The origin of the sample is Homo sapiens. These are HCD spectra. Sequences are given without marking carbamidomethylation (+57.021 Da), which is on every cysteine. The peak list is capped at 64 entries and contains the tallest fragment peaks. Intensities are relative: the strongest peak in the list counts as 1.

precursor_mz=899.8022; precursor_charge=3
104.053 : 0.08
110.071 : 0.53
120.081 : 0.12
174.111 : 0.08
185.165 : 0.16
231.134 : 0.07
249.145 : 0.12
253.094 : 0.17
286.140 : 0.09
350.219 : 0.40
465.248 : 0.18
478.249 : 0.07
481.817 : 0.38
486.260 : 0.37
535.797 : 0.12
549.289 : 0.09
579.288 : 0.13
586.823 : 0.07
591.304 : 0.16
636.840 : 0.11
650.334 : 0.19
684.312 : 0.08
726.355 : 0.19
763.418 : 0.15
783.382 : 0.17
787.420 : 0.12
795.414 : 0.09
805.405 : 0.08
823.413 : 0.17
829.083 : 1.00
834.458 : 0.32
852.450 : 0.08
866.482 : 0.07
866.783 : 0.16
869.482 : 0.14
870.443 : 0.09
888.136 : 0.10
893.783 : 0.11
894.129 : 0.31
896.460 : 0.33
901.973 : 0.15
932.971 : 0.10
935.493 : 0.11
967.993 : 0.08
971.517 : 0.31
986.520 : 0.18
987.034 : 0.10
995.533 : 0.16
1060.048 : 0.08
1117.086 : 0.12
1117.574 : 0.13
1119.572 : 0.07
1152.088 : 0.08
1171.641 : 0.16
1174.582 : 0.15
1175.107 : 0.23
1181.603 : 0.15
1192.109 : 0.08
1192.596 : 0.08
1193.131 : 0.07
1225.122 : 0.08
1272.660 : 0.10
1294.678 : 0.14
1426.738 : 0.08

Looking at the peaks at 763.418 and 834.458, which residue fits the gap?
With a residue mass of 71.037, alanine (A) matches the gap of 71.040.

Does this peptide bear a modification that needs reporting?
Yes, it is modified: deamidation on Q23.

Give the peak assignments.
y4	478.249
y5 +A	549.289
y6 +T	650.334
y7 +I	763.418
y8 +A	834.458
y9 +H	971.517
y9^2	486.260
y10^2 +V	535.797
y11 +T	1171.641
y12 +T	1272.660
y12^2	636.840
y15^2 +GLM	787.420
y19^2	986.520
y20^2 +F	1060.048
y21^2 +N	1117.086
y22^2 +D	1174.582
y23^3 +H	829.083
y24^3 +I	866.783
b3 +VIH	350.219
b4 +D	465.248
b5 +N	579.288
b6 +F	726.355
b7 +G	783.382
b8 +I	896.460
b9 +V	995.533
b11 +EG	1181.603
b11^2	591.304
b12 +L	1294.678
b18^2	967.993
y2-NH3	231.134
b15-H2O^2	805.405
b22-H2O^2	1152.088
a2	185.165
parent-H2O^3	893.783
parent-NH3^3	894.129
HD internal	253.094
VEG internal	286.140
immonium M	104.053
immonium H	110.071
immonium F	120.081

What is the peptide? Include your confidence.
  VIHDNFGIVEGLMTTVHAITATQ(+0.98)KT (prob. 0.99)